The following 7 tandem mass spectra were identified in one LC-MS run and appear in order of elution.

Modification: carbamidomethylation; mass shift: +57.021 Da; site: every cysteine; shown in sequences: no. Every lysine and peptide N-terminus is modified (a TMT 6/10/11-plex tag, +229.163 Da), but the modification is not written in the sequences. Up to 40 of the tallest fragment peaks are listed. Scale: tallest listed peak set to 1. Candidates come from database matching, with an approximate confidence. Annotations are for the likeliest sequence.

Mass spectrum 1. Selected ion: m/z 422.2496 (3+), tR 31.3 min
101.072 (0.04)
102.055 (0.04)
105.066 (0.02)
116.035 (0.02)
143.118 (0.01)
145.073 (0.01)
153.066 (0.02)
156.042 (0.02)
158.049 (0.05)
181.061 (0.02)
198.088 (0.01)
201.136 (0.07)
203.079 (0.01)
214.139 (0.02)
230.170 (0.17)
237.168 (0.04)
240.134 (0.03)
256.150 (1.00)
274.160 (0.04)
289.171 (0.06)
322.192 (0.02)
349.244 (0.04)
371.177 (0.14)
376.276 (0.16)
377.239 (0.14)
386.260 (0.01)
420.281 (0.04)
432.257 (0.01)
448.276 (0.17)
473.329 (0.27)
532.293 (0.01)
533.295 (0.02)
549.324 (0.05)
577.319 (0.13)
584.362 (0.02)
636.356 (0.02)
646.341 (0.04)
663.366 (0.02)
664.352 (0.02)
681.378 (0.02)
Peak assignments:
ion	m/z
Imm-Q	101.072
Imm-E	102.055
whole tag	230.170
y2 2+	237.168
a1	349.244
y1	376.276
b1	377.239
a2	420.281
b2	448.276
y2	473.329
a3	549.324
b3	577.319
y3-NH3	584.362
a4	636.356
b4-H2O	646.341
b4	664.352
Peptide: FAESQPK (99%)
Molecular formula: C52[13C]8H95N11[15N]2O16; Calculated mass: 1263.7229 Da; Precursor error: +3.2 ppm; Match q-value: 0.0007; Protein match: Elongation factor 1-gamma (Eef1g, Q9D8N0); Neutral mass: 1263.727 Da

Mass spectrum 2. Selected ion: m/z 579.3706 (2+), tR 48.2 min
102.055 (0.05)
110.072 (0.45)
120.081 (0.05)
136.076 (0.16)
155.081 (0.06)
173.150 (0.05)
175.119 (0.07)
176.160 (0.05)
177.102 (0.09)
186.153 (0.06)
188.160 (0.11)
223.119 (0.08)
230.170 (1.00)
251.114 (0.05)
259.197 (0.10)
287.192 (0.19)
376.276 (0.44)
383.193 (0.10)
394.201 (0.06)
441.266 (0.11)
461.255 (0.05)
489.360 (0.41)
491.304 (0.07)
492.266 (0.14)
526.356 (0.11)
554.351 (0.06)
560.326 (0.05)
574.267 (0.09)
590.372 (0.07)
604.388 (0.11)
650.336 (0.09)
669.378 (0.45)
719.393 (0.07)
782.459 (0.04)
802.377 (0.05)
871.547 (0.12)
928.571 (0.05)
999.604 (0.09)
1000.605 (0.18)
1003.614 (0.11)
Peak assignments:
ion	m/z
whole tag	230.170
a1	259.197
b1	287.192
y1	376.276
int. PGID	383.193
b3	441.266
y2	489.360
a4	526.356
b4	554.351
y3	604.388
b5	669.378
b6	782.459
y6	871.547
Peptide: GPGIDIK (99%)
Molecular formula: C47[13C]8H94N10[15N]2O14; Calculated mass: 1156.7222 Da; Precursor error: +3.9 ppm; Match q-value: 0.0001; Protein match: AHNAK nucleoprotein (Ahnak, E9Q616); Neutral mass: 1156.727 Da

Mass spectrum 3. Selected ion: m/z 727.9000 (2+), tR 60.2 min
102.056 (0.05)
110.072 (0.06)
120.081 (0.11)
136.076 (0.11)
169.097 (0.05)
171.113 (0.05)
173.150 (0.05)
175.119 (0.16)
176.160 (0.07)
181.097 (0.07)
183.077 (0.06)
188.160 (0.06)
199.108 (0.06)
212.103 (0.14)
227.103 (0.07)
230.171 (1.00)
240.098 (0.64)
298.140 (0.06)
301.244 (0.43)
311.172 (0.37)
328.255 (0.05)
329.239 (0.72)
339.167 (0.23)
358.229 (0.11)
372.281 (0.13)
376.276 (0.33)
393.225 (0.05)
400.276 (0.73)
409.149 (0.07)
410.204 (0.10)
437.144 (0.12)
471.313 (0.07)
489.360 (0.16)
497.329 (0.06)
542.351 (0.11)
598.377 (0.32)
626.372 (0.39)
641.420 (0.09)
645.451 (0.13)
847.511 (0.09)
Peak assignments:
ion	m/z
Imm-E	102.056
Imm-F	120.081
Imm-Y	136.076
y1	175.119
whole tag	230.171
b1	358.229
y3	393.225
b2	471.313
b3	542.351
b4	641.420
Peptide: QLAVYEEFAR (90%)
Molecular formula: C64[13C]4H104N15[15N]O19; Calculated mass: 1453.7768 Da; Precursor error: +5.9 ppm; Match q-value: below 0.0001; Protein match: CCR4-NOT transcription complex subunit 1 (Cnot1, Q6ZQ08); Neutral mass: 1453.785 Da

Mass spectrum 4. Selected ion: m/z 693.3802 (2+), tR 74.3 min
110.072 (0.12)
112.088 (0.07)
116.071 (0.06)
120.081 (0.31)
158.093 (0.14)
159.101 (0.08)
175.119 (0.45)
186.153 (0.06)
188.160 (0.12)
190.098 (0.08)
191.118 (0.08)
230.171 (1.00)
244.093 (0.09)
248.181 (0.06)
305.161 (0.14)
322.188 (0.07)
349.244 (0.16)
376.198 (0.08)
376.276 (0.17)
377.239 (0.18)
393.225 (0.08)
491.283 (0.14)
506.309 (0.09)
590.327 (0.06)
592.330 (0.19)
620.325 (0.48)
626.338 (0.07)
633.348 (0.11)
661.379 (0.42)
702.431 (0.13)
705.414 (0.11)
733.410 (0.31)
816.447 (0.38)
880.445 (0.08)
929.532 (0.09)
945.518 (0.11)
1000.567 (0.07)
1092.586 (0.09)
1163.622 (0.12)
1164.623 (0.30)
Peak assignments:
ion	m/z
Imm-R-NH3	112.088
Imm-F	120.081
y1-NH3	158.093
y1	175.119
whole tag	230.171
int. NE	244.093
y2-NH3	305.161
y2	322.188
a1	349.244
y3-NH3	376.198
b1	377.239
y3	393.225
b2	491.283
y4	506.309
a3	592.330
b3	620.325
p-CH4SO 2+	661.379
y6-CH4SO	702.431
a4	705.414
b4	733.410
b5-CH4SO	816.447
b5	880.445
b6-CH4SO	929.532
y8-CH4SO	945.518
b7-CH4SO	1000.567
Peptide: FNELM[+15.9949]IAFR (99%)
Molecular formula: C61[13C]4H101N14[15N]O16S; Calculated mass: 1384.7376 Da; Precursor error: +5.9 ppm; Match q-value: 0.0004; Protein match: NADPH-dependent 3-demethoxyubiquinone 3-hydroxylase, mitochondrial (Coq7, P97478); Neutral mass: 1384.746 Da

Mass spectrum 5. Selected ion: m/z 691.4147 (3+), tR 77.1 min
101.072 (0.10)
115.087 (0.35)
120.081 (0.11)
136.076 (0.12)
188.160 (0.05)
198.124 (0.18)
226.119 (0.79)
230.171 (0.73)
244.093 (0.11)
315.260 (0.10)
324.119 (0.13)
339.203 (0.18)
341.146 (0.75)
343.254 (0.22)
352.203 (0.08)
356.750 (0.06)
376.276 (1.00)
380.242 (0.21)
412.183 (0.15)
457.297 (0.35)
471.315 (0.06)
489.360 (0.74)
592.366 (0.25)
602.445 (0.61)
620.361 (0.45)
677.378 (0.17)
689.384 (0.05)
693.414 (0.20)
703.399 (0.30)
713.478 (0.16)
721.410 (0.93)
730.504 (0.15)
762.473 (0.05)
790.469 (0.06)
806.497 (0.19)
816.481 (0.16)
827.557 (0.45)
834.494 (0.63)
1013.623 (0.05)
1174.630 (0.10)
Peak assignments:
ion	m/z
Imm-Q	101.072
Imm-Y	136.076
int. PQ-CO	198.124
int. PQ	226.119
whole tag	230.171
int. QD	244.093
a1	315.260
int. LPQ	339.203
int. PQD	341.146
b1	343.254
y1	376.276
int. PQDA	412.183
b2	457.297
y2	489.360
a3	592.366
y3	602.445
b3	620.361
a4	693.414
b4-H2O	703.399
y4-NH3	713.478
b4	721.410
y4	730.504
a5	806.497
b5-H2O	816.481
y5	827.557
b5	834.494
y7	1013.623
b8	1174.630
Peptide: LNYTLPQDAPQLLK (99%)
Molecular formula: C90[13C]8H160N20[15N]2O26; Calculated mass: 2071.2083 Da; Precursor error: +6.7 ppm; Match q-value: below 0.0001; Protein match: Nebulin-related-anchoring protein (Nrap, Q80XB4); Neutral mass: 2071.222 Da

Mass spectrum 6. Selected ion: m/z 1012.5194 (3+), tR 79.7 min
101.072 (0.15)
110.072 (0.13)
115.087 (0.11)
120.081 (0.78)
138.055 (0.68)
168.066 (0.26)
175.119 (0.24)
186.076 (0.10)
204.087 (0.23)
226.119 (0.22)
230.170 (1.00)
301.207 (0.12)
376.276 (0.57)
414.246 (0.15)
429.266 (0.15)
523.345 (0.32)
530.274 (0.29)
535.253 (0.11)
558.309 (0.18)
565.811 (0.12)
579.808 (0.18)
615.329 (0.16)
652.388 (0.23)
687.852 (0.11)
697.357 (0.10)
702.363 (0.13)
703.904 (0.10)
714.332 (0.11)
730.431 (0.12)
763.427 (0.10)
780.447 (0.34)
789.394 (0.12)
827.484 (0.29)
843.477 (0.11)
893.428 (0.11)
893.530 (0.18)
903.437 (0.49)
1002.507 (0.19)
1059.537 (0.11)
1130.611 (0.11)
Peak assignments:
ion	m/z
Imm-Q	101.072
Imm-F	120.081
whole tag	230.170
y1	376.276
y2	523.345
b9 2+	530.274
b10 2+	579.808
y3	652.388
b12-H2O 2+	687.852
y4-NH3	763.427
y4	780.447
b15 2+	893.428
y5	893.530
b9	1059.537
Peptide: RAGAEGSSNVFSMFDQTQIQEFK (90%)
Molecular formula: C127[13C]8H209N33[15N]2O42S; Calculated mass: 3034.5224 Da; Precursor error: +4.6 ppm; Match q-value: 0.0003; Protein match: Myosin regulatory light chain 11 (Myl11, P97457); Neutral mass: 3034.536 Da

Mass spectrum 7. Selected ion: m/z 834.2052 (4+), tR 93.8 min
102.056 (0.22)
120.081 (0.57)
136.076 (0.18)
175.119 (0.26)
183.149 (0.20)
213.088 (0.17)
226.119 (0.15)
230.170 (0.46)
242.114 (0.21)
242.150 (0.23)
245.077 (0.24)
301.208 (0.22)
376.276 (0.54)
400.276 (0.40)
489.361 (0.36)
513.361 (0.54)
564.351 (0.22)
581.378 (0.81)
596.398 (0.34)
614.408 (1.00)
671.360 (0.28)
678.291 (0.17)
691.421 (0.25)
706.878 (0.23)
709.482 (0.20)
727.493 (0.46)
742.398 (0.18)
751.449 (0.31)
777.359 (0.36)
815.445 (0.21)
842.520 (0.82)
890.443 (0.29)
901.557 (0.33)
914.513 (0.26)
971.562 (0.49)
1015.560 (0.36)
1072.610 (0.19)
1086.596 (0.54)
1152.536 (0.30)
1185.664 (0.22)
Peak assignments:
ion	m/z
Imm-E	102.056
Imm-Y	136.076
y1	175.119
whole tag	230.170
int. LQ	242.150
int. DE	245.077
b1	301.208
b2	400.276
b3	513.361
y5-NH3	564.351
y5	581.378
b4-H2O	596.398
b4	614.408
b5-H2O	709.482
b5	727.493
y7-CH4SO	751.449
y7	815.445
b6	842.520
y8-CH4SO	914.513
b7	971.562
y9-CH4SO	1015.560
b8	1072.610
y10-CH4SO	1086.596
y11-CH4SO	1185.664
Peptide: AVLTIDETGTEAAAATVLQVATYSM[+15.9949]PPIVR (90%)
Molecular formula: C144[13C]4H246N35[15N]O48S; Calculated mass: 3332.7740 Da; Precursor error: +5.3 ppm; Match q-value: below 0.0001; Protein match: Alpha-1-antitrypsin 1-4 (Serpina1d, Q00897); Neutral mass: 3332.792 Da
Further peaks fit a co-eluting peptide: QCCVLFDFVSDPLSDLK (3+, m/z 834.44): y1 376.276, y2 489.361, b3 678.291, y4 691.421, b4 777.359, b5 890.443, y6 901.557, b7 1152.536

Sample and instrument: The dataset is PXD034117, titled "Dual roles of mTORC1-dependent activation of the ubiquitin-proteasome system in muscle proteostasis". Derived from Mus musculus. Conditions of this sample: material: skeletal muscle. The enzyme used for digestion was trypsin. Data were collected on Q Exactive HF.